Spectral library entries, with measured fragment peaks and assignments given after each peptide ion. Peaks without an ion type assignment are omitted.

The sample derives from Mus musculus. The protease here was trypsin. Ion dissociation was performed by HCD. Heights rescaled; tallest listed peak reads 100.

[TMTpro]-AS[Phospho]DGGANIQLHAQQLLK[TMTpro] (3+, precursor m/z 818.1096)
110.071 48 immonium H
209.103 18 int HA
251.150 11 int LH
305.214 17 tag ion
376.250 13 b1
445.272 8 b2-H3PO4
451.319 100 y1
560.298 22 b3-H3PO4
564.403 59 y2
571.353 26 y7²⁺
674.341 16 b5-H3PO4
675.856 17 b11-H3PO4²⁺
677.487 47 y3
711.374 20 b12-H3PO4²⁺
724.844 15 b11²⁺
745.380 15 b6-H3PO4
775.404 13 b13-H3PO4²⁺
785.452 38 precursor-H3PO4³⁺
788.519 15 y4-NH3
805.544 25 y4
839.433 21 b14-H3PO4²⁺
843.353 12 b6
859.421 55 b7-H3PO4
888.423 10 b14²⁺
898.024 10 y14²⁺
916.579 11 y5-NH3
933.603 38 y5
957.398 16 b7
972.503 24 b8-H3PO4
1004.641 44 y6
1100.562 26 b9-H3PO4
1141.698 28 y7
1198.534 10 b9
1213.647 26 b10-H3PO4
1311.617 13 b10
Probability: 0.99

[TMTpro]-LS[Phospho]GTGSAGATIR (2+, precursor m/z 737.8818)
158.092 2 y1-NH3
175.118 14 y1
288.202 2 y2
305.213 6 tag ion
390.302 5 a1
418.297 6 b1
487.318 6 b2-H3PO4
517.307 2 y5
588.344 3 y6
688.892 100 precursor-H3PO4²⁺
728.877 3 precursor-H2O²⁺
732.398 4 y8
789.439 3 b6-H3PO4
833.446 2 y9
890.467 10 y10
917.499 3 b8-H3PO4
959.488 10 y11-H3PO4
988.535 3 b9-H3PO4
1089.583 3 b10-H3PO4
Probability: 0.99

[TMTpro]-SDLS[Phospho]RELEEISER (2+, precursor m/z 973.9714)
175.119 6 y1
391.193 1 y3
504.277 4 y4
507.272 6 b2
615.309 2 y5-H2O
620.357 1 b3
633.319 3 y5
671.850 12 y11-H3PO4²⁺
673.348 1 b9-H3PO4²⁺
762.362 1 y6
837.927 2 b12-H3PO4²⁺
875.445 2 y7
924.982 100 precursor-H3PO4²⁺
986.477 2 y8-H2O
1004.487 2 y8
1216.647 1 b8-H3PO4
1342.692 2 y11-H3PO4
1345.689 2 b9-H3PO4
1674.837 3 b12-H3PO4
Probability: 0.99